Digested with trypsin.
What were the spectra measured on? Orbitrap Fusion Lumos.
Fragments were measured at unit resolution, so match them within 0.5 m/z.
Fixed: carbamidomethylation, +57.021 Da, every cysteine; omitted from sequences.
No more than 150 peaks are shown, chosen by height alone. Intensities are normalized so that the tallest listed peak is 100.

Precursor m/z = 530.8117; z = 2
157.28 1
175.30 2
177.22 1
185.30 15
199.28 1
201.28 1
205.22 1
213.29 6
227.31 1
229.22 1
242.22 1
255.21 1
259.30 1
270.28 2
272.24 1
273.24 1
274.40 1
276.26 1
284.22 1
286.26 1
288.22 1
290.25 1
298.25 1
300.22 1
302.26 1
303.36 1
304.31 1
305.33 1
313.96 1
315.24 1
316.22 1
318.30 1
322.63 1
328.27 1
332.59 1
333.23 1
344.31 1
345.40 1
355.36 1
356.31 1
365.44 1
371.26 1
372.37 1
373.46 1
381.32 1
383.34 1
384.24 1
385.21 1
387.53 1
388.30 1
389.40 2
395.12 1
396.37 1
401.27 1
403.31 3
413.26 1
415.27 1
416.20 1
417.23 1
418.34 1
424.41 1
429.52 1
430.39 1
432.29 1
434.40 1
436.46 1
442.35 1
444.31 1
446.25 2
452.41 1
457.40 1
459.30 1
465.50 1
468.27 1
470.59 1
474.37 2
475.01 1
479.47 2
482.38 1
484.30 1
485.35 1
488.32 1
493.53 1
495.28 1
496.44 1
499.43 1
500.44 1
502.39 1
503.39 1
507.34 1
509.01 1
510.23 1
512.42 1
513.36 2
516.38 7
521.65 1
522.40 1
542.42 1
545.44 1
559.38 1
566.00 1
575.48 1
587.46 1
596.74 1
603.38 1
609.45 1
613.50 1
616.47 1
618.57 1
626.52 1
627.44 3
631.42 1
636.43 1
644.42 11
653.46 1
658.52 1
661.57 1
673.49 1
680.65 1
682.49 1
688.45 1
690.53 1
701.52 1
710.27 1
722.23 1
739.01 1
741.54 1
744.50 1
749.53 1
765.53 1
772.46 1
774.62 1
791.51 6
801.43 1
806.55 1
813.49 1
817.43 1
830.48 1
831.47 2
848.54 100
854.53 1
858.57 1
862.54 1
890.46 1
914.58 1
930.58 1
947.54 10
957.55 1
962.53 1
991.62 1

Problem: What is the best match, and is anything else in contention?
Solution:
1) LVGFQLIDR	99%

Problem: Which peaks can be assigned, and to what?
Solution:
175.30  y1
185.30  a2
213.29  b2
270.28  b3
403.31  y3
516.38  y4
627.44  y5-NH3
644.42  y5
791.51  y6
831.47  y7-NH3
848.54  y7
947.54  y8

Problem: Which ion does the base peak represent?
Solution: That peak, m/z 848.54, is y7: the last 7 residues (GFQLIDR), charge 1+.

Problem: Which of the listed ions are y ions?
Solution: y1, y3, y4, y5, y6, y7 and y8.

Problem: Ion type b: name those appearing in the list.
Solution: b2 and b3.

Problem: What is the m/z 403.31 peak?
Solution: The peak at m/z 403.31 belongs to y3, i.e. the last 3 residues (IDR), charge 1+.